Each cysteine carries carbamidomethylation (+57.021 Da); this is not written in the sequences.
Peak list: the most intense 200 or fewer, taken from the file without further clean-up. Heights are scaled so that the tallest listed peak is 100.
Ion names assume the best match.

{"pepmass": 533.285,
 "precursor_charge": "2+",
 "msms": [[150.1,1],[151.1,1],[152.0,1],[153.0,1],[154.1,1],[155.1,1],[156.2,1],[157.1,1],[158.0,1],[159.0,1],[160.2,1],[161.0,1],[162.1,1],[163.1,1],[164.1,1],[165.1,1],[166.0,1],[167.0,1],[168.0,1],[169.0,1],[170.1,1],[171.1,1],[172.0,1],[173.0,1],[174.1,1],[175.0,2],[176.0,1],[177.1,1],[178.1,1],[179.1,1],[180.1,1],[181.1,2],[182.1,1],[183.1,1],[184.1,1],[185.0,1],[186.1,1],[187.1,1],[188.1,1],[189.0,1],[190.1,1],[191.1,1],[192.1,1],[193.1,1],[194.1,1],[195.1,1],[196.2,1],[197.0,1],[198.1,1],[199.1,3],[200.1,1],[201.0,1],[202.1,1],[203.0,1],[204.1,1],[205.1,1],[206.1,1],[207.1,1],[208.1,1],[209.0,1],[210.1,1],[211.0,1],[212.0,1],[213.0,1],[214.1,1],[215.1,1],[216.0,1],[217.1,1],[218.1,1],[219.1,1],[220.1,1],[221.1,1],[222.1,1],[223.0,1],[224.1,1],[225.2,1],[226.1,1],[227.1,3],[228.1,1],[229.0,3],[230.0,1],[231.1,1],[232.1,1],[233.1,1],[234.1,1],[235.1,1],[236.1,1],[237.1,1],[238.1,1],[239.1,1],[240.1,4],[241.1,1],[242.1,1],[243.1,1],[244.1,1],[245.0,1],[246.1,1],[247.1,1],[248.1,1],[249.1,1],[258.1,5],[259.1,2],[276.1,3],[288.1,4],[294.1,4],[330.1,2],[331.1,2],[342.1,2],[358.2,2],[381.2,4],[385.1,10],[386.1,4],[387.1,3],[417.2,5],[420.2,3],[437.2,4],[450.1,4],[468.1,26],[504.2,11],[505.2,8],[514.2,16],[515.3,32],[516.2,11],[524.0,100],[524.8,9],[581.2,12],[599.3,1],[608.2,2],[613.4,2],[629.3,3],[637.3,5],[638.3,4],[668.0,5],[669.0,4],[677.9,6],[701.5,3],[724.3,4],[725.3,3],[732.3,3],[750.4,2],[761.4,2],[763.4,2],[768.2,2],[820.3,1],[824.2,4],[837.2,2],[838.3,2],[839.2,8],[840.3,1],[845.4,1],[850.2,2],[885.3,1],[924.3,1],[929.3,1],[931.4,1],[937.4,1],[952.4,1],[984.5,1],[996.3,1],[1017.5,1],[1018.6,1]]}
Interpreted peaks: y2-H2O = 276.1, y2 = 294.1, y3 = 381.2, y4-H2O = 450.1, y4 = 468.1, precursor-H2O++ = 524.0, y5 or b6-NH3 = 581.2
Possible sequences:
* QPDSGISSIR[+6.0201] | 99%
Modified residues: a heavy SILAC label on R10
Elemental formula: C37[13C]6H74N14O17
Matched intensity: 37%
Organism: Homo sapiens
Observed mass: 1064.555 Da
Order taken from the database: Q1-I6, I9-R10

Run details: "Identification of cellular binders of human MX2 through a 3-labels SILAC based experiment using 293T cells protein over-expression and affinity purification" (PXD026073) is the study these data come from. This one is from Homo sapiens. The study searches for cellular proteins that bind the interferon-induced antiviral protein MX2 in human 293T cells. Tagged MX2, MX1, the MX2 R11-13A mutant, GFP or GFP fused to the MX2 amino-terminal domain, or empty vector were over-expressed in cells labelled by 3-plex SILAC, affinity purified, pooled and compared by binding protein ratios. Protein digestion was performed with trypsin. Spectra were acquired on LTQ Orbitrap Velos. Fragment m/z values are accurate only to about 0.5.